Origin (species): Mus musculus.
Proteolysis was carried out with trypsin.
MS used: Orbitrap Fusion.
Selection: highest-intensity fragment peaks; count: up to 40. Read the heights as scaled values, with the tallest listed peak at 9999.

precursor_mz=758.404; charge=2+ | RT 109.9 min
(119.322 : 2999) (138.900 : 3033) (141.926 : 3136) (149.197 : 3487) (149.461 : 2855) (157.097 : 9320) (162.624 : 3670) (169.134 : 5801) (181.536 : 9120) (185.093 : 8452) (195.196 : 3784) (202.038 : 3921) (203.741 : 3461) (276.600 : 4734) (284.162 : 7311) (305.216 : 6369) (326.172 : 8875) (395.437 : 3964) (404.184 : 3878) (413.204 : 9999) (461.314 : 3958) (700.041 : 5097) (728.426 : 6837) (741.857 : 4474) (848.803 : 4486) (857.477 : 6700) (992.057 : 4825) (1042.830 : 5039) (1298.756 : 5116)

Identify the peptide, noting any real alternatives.
  SPVEFVEYNK[+304.2071] 99%

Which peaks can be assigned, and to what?
- b4, 413.204
- a2, 157.097
- int. PVE, 326.172
- b2, 185.093
- b3, 284.162
- y3, 728.426
- y4, 857.477
- whole tag, 305.216

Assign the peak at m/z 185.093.
The ion observed at m/z 185.093 is b2. It represents the first 2 residues (SP), charge 1+.

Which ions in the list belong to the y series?
y3 and y4.

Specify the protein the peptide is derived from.
1-phosphatidylinositol 4,5-bisphosphate phosphodiesterase beta-1 (Plcb1, Q9Z1B3), residues 582 to 591; number of other genes with the same peptide: 1.